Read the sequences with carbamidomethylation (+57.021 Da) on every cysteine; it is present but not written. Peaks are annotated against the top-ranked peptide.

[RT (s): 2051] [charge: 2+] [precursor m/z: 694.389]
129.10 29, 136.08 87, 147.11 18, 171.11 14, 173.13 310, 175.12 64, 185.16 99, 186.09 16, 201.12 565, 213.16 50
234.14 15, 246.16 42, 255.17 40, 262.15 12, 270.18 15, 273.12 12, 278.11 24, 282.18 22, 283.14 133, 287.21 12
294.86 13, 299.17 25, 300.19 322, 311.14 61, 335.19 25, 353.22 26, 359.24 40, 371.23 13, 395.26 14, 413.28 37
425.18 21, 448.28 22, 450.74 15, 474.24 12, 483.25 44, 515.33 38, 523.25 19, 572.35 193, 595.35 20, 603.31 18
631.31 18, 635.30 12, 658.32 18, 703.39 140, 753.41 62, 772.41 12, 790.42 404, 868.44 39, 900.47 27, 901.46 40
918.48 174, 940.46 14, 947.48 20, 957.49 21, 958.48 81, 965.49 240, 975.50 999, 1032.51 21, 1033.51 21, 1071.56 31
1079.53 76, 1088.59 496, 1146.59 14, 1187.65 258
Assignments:
175.12 y1
246.16 y2
359.24 y3
515.33 y5
572.35 y6
703.39 y7
790.42 y8
918.48 y9
975.50 y10
1088.59 y11
1187.65 y12
201.12 b2
300.19 b3
413.28 b4
772.41 y8-H2O
900.47 y9-H2O
901.46 y9-NH3
450.74 y9-H2O^2
957.49 y10-H2O
958.48 y10-NH3
1071.56 y11-NH3
282.18 b3-H2O
395.26 b4-H2O
173.13 a2
171.11 int LG
185.16 int VL-CO
186.09 int GQ
213.16 int VL
270.18 int VLG
273.12 int GQS
299.17 int LGQ
Putative peptide: TVVLGQSMGGVIAR (confidence 0.99)
Monoisotopic mass: 1386.7653 Da
Bonds covered: 11 of 13
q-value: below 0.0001
Protein: T9SS type A sorting domain-containing protein (Fjoh_3777, A5FDD4)
Precursor neutral mass: 1386.763 Da

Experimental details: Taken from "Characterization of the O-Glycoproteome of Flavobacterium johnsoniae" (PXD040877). The biological source of the sample is Flavobacterium johnsoniae UW101. Experimental condition: strain: UW101; extract: SDS-PAGE gel bands, trypsin digest. The digestion used trypsin. Analysis was carried out on Orbitrap Fusion Lumos.